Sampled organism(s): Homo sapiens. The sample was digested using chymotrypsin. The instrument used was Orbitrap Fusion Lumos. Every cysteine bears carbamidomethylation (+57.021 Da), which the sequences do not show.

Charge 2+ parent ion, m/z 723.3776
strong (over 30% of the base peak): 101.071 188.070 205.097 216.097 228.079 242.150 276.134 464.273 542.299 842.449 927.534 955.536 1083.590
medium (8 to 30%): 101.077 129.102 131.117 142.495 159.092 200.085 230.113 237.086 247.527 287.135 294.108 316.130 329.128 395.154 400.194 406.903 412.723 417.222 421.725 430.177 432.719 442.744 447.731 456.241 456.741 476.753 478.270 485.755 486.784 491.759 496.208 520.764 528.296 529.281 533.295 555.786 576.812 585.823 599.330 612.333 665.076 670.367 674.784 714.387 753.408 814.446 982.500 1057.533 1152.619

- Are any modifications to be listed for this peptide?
  Modifications to report: none.

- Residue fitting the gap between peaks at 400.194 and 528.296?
  For a gap of 128.102, the match is lysine (K), with residue mass 128.095.

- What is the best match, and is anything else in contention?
  RQDKAATAIQSAW
Match probability: 99%

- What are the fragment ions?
  101.071 immonium Q, 159.092 immonium W, 205.097 y1, 216.097 int QS, 242.150 int IQ, 276.134 y2, 287.135 int QSA, 400.194 b3, 412.723 b8-H2O^2+, 421.725 b8^2+, 478.270 b9^2+, 528.296 b4, 533.295 b10-H2O^2+, 542.299 b10^2+, 576.812 b11-H2O^2+, 585.823 b11^2+, 599.330 b5, 612.333 b12-H2O^2+, 670.367 b6, 714.387 parent-H2O^2+, 753.408 b7-H2O, 842.449 b8, 927.534 a9, 955.536 b9, 1083.590 b10, 1152.619 b11-H2O

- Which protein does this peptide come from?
  IQ domain-containing protein N (IQCN, Q9H0B3), residues 1112 to 1124.

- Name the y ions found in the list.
  y1 and y2.